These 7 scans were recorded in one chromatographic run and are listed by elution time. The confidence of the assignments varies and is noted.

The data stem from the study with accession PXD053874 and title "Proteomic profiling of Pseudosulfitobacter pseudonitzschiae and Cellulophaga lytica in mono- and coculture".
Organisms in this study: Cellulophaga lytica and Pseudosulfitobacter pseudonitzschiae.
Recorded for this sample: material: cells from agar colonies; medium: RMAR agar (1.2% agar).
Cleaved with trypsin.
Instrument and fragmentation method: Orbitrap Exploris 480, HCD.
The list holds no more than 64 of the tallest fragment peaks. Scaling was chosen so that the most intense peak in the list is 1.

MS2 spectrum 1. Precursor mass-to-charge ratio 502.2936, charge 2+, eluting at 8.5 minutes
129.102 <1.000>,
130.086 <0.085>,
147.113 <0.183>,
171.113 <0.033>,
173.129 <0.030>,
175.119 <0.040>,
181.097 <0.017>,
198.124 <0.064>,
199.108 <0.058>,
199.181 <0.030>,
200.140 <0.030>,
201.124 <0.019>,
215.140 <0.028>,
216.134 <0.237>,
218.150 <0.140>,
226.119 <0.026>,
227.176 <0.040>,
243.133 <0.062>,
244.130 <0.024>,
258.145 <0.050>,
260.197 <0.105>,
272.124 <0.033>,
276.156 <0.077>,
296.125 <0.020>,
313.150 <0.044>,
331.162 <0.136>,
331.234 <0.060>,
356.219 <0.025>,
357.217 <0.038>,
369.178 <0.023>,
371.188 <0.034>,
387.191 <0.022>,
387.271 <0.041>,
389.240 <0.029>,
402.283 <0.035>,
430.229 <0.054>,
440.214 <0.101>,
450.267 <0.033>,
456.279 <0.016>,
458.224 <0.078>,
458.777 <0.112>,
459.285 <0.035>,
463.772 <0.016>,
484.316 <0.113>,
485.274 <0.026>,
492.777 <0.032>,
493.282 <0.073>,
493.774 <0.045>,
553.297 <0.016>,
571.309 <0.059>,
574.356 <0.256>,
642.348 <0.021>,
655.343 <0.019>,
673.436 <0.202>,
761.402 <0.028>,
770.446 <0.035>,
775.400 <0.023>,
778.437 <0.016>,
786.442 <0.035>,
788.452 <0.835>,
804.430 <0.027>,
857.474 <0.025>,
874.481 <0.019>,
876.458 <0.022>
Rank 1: SKDVATAIAK [almost certain]
Formula: C43H78N12O15 | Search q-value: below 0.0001
Labelled peaks:
y1-H2O+: 129.102
y8+: 788.452
y6+: 574.356
b2+: 216.134
y1+: 147.113
y2+: 218.150
b3+: 331.162
y9++: 458.777
y1-NH3+: 130.086
b2-H2O+: 198.124
y3+: 331.234
b2-NH3+: 199.108
b4+: 430.229
precursor-NH3++: 493.774
b3-H2O+: 313.150
int. ATAI: 357.217
b8+: 786.442
y8-H2O+: 770.446
int. VA: 171.113
y9-NH3++: 450.267
y2-H2O+: 200.140
b9+: 857.474
int. KD: 244.130
b7-H2O+: 655.343
y2-NH3+: 201.124

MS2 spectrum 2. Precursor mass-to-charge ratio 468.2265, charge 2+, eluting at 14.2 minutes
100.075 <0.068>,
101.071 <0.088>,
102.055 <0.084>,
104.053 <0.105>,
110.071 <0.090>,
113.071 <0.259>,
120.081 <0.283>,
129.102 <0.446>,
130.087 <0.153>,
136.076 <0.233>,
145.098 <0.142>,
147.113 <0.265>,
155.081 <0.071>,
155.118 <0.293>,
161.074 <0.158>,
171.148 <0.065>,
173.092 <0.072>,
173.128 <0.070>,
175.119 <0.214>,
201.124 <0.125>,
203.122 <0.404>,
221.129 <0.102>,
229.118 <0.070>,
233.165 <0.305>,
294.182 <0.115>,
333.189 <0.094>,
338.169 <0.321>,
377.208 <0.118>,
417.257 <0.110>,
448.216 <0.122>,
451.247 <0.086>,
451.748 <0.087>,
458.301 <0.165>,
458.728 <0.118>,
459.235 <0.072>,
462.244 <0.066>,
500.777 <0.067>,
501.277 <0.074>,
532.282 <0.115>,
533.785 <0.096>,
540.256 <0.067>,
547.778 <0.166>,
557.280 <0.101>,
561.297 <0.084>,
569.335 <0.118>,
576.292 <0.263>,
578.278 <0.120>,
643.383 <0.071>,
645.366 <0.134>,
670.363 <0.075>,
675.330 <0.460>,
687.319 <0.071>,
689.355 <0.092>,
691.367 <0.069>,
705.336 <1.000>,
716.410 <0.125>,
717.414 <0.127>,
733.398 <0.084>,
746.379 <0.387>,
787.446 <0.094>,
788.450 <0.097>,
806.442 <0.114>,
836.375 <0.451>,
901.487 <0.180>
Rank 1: VMENC[+71.0371]LR [highly likely]
Labelled peaks:
y5+: 705.336
y6+: 836.375
a2+: 203.122
y4+: 576.292
y1+: 175.119
immonium M: 104.053
immonium E: 102.055
y5-H2O+: 687.319
y3+: 462.244
Likely interfering peptide: ATEVVNAAIDNKR [z=3] - b2+ 173.092, y3+ 417.257, y4+ 532.282, y5+ 645.366, y6+ 716.410, y7+ 787.446, y8+ 901.487

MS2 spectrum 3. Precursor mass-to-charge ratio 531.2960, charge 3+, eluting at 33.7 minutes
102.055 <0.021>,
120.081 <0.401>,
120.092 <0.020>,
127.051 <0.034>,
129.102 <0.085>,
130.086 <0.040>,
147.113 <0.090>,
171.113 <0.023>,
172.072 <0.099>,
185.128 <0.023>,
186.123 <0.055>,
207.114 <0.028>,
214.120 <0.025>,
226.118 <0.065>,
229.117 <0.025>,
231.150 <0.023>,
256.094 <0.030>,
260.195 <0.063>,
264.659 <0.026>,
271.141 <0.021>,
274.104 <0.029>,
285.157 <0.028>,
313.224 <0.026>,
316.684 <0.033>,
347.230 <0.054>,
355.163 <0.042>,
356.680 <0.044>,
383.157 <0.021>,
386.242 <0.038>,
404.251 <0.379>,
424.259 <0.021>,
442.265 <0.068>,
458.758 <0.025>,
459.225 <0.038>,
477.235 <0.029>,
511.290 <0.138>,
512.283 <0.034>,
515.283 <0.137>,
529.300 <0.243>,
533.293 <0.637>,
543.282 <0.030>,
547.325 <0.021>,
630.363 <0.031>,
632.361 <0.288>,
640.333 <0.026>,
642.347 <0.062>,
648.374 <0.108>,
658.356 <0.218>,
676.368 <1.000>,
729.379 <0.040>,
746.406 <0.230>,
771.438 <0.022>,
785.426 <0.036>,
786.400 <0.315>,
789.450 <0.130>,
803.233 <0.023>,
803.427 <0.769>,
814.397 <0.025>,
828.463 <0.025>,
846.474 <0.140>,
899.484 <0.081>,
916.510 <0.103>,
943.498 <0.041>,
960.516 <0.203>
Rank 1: KALESFLGNVEGSLK [almost certain]
Formula: C71H118N18O23 | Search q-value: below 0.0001
Labelled peaks:
b6+: 676.368
y8+: 803.427
y5+: 533.293
immonium F: 120.081
y4+: 404.251
y8-NH3+: 786.400
y6+: 632.361
b5+: 529.300
y7+: 746.406
b6-H2O+: 658.356
b9+: 960.516
b8+: 846.474
b5-H2O+: 511.290
y5-H2O+: 515.283
b7+: 789.450
a6+: 648.374
y9+: 916.510
int. GN: 172.072
y1+: 147.113
y1-H2O+: 129.102
y9-NH3+: 899.484
b4+: 442.265
y2+: 260.195
int. NV-CO: 186.123
y3+: 347.230
b9-NH3+: 943.498
y1-NH3+: 130.086
y7-NH3+: 729.379
y4-H2O+: 386.242
y6++: 316.684
int. EGS-H2O: 256.094
int. LESF: 477.235
int. EGS: 274.104
int. LGN: 285.157
y12++: 640.333
b3+: 313.224
b8-H2O+: 828.463
y9++: 458.758
int. VE: 229.117
int. NV: 214.120
int. LG: 171.113
int. AL: 185.128
b7-H2O+: 771.438
immonium E: 102.055
int. GNV: 271.141
b4-H2O+: 424.259

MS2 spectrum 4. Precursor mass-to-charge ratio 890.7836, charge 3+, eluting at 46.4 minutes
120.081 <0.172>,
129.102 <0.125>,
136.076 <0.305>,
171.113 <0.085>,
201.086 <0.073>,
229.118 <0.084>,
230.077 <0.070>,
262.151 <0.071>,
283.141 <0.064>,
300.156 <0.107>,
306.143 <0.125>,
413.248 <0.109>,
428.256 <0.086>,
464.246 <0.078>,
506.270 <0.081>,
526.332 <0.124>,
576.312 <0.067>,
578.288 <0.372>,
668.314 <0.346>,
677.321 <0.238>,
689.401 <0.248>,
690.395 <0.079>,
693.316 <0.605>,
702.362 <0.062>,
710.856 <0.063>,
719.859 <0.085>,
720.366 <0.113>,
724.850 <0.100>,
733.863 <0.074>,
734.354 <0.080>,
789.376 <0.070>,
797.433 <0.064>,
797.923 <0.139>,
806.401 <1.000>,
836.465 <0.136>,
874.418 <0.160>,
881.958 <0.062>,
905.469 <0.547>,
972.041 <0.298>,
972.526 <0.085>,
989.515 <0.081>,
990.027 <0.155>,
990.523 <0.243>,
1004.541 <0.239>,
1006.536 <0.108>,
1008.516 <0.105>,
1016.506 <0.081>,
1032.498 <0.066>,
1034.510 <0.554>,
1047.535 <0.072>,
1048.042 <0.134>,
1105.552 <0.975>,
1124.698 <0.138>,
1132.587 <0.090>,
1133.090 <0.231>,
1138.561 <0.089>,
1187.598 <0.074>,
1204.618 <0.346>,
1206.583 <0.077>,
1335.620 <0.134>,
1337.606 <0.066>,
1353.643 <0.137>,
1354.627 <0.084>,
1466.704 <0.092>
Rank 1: IGNKLYFGDDETLVAEVIDNTTSR [almost certain]
Formula: C116H184N30O42 | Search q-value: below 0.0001
Labelled peaks:
y7+: 806.401
y10+: 1105.552
y6+: 693.316
y9+: 1034.510
y8+: 905.469
y5+: 578.288
y11+: 1204.618
b12-H2O++: 668.314
immonium Y: 136.076
b6+: 689.401
b12++: 677.321
immonium F: 120.081
b12+: 1353.643
b7+: 836.465
b12-H2O+: 1335.620
b5+: 526.332
b4+: 413.248
int. VAE: 300.156
b9+: 1008.516
b13-H2O++: 724.850
b13+: 1466.704
b2+: 171.113
int. EV: 229.118
y9-H2O+: 1016.506
b18++: 989.515
y4+: 464.246
y11-NH3+: 1187.598
b13++: 733.863
int. AE: 201.086
y2+: 262.151
int. DN: 230.077
y7-NH3+: 789.376

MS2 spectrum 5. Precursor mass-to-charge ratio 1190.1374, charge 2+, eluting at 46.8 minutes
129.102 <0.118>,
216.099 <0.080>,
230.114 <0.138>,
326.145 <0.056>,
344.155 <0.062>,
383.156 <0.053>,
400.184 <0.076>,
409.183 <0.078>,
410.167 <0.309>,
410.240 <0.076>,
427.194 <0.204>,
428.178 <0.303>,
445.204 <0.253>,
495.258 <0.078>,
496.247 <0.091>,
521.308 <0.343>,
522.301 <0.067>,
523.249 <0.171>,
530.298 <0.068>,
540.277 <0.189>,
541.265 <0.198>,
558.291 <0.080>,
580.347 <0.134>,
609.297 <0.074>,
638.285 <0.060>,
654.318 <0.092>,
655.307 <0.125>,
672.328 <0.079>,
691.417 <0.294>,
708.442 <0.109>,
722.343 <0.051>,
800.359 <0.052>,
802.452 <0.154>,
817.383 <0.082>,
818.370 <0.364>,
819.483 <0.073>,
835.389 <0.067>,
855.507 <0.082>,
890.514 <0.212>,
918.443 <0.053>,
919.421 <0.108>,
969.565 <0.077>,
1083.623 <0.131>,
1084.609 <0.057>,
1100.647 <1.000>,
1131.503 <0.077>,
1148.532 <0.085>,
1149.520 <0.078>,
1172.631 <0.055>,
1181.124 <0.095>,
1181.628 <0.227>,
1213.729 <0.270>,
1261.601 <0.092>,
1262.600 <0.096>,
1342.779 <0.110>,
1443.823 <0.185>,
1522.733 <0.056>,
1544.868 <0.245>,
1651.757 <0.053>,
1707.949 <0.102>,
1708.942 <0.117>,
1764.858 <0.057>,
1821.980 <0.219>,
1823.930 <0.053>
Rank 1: QTNTINYTTELPLAQGIKFNL [almost certain]
Formula: C107H171N27O34 | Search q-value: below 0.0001
Labelled peaks:
y10+: 1100.647
b7-NH3+: 818.370
y4+: 521.308
b4-NH3+: 428.178
y6+: 691.417
y11+: 1213.729
b4+: 445.204
y14+: 1544.868
precursor-NH3++: 1181.628
y16+: 1821.980
y8+: 890.514
b4-H2O+: 427.194
b5-NH3+: 541.265
b5-H2O+: 540.277
y13+: 1443.823
y7-NH3+: 802.452
b2+: 230.114
int. PLAQGI: 580.347
y10-NH3+: 1083.623
b6-NH3+: 655.307
y15+ M+1: 1708.942
y12+: 1342.779
b8-NH3+: 919.421
y15+: 1707.949
b11-NH3+: 1262.600
precursor-H2O++: 1181.124
b11-H2O+: 1261.601
b6-H2O+: 654.318
b10-H2O+: 1148.532
b7-H2O+: 817.383
int. TN: 216.099
b5+: 558.291
b6+: 672.328
b10-NH3+: 1149.520
int. PLAQ: 410.240
y7+: 819.483
b7+: 835.389
b3+: 344.155
b3-H2O+: 326.145
b8-H2O+: 918.443

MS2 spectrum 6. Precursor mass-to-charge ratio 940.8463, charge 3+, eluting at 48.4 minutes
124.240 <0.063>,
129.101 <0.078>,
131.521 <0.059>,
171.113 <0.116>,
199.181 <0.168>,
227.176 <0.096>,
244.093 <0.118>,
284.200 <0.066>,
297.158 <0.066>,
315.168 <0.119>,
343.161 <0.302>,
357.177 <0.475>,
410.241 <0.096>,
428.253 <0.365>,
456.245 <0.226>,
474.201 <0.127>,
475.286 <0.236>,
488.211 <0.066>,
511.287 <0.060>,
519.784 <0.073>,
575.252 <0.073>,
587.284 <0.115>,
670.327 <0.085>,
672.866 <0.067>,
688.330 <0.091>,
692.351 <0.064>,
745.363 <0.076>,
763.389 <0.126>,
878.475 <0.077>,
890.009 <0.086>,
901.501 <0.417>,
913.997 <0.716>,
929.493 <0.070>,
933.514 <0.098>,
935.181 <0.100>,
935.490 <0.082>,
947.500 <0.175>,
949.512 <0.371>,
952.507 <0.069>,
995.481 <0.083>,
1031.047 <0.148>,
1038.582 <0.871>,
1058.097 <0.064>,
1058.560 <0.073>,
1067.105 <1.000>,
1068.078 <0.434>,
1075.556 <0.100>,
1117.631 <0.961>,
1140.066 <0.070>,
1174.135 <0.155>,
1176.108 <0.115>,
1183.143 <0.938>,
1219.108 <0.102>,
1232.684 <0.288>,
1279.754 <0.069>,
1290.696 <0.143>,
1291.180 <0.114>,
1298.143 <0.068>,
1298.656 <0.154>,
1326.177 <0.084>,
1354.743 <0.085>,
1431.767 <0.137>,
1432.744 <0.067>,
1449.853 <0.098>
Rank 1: IGADVMTGPLSSIEGLLKHPLTDSGLAK [highly likely]
Formula: C124H210N32O40S | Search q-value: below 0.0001
Labelled peaks:
y21++: 1067.105
y22++: 1117.631
y23++: 1183.143
y20++: 1038.582
b4+: 357.177
y9+: 901.501
a5+: 428.253
int. GADV: 343.161
y24++: 1232.684
y5+: 475.286
b5+: 456.245
int. LL-CO: 199.181
y23-H2O++: 1174.135
int. GAD: 244.093
b2+: 171.113
b6+: 587.284
precursor-NH3+++: 935.181
y18++: 933.514
y14+: 1449.853
int. LL: 227.176
b7+: 688.330
y17++: 890.009
b7-H2O+: 670.327
y1-H2O+: 129.101
b8+: 745.363
y10++: 519.784
y12+: 1279.754
y21-H2O++: 1058.097

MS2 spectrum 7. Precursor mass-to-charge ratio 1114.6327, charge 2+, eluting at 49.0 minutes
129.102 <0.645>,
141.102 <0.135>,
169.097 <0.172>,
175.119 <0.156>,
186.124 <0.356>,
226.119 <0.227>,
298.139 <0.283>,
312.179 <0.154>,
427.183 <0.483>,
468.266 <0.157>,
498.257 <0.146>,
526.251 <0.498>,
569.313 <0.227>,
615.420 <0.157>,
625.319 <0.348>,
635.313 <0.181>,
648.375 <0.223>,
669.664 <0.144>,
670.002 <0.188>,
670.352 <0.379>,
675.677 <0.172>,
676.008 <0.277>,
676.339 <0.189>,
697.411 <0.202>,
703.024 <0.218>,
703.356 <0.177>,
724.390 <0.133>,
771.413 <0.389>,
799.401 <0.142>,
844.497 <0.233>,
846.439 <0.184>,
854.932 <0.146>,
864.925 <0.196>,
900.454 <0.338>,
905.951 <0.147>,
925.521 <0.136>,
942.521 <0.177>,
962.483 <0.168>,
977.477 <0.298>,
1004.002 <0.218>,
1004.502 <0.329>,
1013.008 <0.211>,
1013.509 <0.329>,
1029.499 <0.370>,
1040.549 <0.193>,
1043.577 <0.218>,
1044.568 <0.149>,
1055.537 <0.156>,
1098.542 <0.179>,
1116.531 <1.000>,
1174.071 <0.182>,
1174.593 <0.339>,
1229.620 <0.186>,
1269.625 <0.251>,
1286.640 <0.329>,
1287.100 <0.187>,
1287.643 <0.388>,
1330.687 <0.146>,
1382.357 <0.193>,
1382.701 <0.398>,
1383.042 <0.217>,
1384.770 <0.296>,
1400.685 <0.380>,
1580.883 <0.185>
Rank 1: KASFITPVPGGVGPMTIAMLLK [about even]
Labelled peaks:
y1-H2O+: 129.102
y14+: 1384.770
b8+: 844.497
b12-NH3++: 569.313
b6+: 648.375
y16+: 1580.883